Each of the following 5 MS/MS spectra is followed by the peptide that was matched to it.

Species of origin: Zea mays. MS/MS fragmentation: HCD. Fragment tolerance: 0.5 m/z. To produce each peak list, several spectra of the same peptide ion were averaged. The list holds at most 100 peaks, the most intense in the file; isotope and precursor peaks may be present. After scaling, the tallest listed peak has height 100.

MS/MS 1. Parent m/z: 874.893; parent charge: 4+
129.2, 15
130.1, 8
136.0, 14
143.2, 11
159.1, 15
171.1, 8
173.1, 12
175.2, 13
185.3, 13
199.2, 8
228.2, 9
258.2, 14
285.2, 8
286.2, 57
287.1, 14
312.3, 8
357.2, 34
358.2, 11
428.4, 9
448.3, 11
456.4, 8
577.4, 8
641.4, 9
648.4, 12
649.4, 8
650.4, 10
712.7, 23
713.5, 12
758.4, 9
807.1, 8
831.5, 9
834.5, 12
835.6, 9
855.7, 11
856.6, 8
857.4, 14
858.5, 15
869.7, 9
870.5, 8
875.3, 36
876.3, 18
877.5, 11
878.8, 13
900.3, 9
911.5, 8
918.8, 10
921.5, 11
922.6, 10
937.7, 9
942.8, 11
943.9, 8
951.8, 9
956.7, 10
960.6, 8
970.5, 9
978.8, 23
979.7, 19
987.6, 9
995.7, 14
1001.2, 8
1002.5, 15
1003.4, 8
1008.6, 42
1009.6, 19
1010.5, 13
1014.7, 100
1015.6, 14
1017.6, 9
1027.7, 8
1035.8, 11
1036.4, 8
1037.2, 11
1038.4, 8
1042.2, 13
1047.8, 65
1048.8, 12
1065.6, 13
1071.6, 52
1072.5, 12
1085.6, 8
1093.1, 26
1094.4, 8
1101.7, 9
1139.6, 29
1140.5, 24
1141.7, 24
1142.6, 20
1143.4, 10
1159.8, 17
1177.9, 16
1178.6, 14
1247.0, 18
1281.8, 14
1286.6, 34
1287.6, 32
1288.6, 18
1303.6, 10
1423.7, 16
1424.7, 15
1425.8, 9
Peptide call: DGLAVGC[+57.0215]AFN[+0.9840]HAVLDGTSTWHFMSSWAELC[+57.0215]R [0.99]
Interpreted peaks: 1014.7 -> y26^3, 1047.8 -> y27^3, 286.2 -> b3, 1071.6 -> y28^3, 1008.6 -> y8, 1286.6 -> y10, 357.2 -> b4, 1287.6 -> y10+i, 1139.6 -> y9, 1140.5 -> y9+i, 978.8 -> y16^2, 1009.6 -> y8+i, 1177.9 -> y20^2, 1423.7 -> y11, 159.1 -> imm(W), 1424.7 -> y11+i, 258.2 -> a3, 175.2 -> y1, 834.5 -> y6, 648.4 -> y5, 173.1 -> b2, 358.2 -> b4+i, 448.3 -> y3, 921.5 -> y7, 1303.6 -> y22^2, 835.6 -> y6+i, 456.4 -> b5, 1036.4 -> y17^2, 577.4 -> y4

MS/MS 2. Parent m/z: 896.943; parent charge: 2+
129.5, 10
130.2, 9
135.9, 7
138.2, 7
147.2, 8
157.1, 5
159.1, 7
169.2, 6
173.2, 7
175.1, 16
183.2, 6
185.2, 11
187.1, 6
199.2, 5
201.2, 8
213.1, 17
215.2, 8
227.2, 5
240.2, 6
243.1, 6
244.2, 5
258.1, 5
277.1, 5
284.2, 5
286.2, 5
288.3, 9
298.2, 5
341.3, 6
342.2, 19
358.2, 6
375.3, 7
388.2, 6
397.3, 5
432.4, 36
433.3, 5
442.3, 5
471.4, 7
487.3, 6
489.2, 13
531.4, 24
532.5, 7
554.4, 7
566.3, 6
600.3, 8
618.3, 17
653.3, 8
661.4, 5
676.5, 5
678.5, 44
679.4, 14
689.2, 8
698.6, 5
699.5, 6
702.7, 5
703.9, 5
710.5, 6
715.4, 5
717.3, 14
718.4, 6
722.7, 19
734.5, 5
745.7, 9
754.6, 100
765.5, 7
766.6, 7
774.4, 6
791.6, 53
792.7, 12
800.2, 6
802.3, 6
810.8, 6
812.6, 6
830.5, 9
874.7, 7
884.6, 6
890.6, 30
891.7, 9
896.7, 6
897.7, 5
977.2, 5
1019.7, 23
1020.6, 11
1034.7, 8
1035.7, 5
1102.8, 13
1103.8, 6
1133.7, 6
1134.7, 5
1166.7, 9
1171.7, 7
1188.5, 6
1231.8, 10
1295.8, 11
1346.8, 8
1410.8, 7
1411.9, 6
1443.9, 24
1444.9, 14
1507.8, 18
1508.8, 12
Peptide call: DGIPDEM[+15.9949]EVLFVGSLR [0.99]
Interpreted peaks: 754.6 -> y13^2, 791.6 -> y7, 678.5 -> y6, 432.4 -> y4, 890.6 -> y8, 531.4 -> y5, 1019.7 -> y9, 1507.8 -> y13, 175.1 -> y1, 679.4 -> y6+i, 792.7 -> y7+i, 1508.8 -> y13+i, 1295.8 -> y11, 1020.6 -> y9+i, 830.5 -> y15-18^2, 288.3 -> y2, 1166.7 -> y10, 891.7 -> y8+i, 375.3 -> y3, 1410.8 -> y12, 173.2 -> b2, 532.5 -> y5+i, 1411.9 -> y12+i, 774.4 -> b7, 433.3 -> y4+i, 661.4 -> y6-17, 157.1 -> y1-18, 286.2 -> b3

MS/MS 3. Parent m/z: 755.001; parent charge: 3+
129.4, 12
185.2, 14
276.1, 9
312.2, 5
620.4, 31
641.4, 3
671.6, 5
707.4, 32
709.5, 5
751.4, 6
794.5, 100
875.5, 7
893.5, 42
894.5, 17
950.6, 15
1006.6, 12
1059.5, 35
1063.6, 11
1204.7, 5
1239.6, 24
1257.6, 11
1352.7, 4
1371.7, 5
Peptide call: DC[+57.0215]SWHPFEPTLVSSSWDGR [0.90]
Interpreted peaks: 794.5 -> y7, 893.5 -> y8, 1059.5 -> b8, 707.4 -> y6, 620.4 -> y5, 1239.6 -> b10-18, 894.5 -> y8+i, 1006.6 -> y9, 1257.6 -> b10, 276.1 -> b2, 875.5 -> y8-18, 1204.7 -> y11, 1352.7 -> b11-18

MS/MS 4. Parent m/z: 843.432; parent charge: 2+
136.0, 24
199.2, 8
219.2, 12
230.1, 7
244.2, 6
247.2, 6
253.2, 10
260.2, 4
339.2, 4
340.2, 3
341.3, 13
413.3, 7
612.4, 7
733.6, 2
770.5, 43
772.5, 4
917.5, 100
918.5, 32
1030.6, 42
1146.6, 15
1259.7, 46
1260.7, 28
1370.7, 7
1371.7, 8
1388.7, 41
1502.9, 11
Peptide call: ALLENDIFVMTTYR [0.90]
Interpreted peaks: 917.5 -> y7, 1259.7 -> y10, 770.5 -> y6, 1030.6 -> y8, 1388.7 -> y11, 918.5 -> y7+i, 1260.7 -> y10+i, 136.0 -> imm(Y), 1146.6 -> b10, 1371.7 -> y11-17, 1370.7 -> y11-18

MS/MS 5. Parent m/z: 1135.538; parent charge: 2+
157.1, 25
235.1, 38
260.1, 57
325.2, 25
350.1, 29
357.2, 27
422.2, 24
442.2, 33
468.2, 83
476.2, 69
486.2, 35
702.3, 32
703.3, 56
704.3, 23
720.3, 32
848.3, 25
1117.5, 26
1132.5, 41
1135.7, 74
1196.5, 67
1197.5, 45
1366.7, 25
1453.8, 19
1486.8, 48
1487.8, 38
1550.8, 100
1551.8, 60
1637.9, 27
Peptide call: EQLDFSPSGIC[+57.0215]SM[+15.9949]VQVTDLK [0.90]
Interpreted peaks: 1550.8 -> y14, 468.2 -> b4-18, 476.2 -> y4, 1196.5 -> y10, 1551.8 -> y14+i, 260.1 -> y2, 703.3 -> y6 or b6-17, 1197.5 -> y10+i, 486.2 -> b4, 720.3 -> b6, 702.3 -> b6-18, 357.2 -> y3-18, 1637.9 -> y15, 1366.7 -> y12, 1453.8 -> y13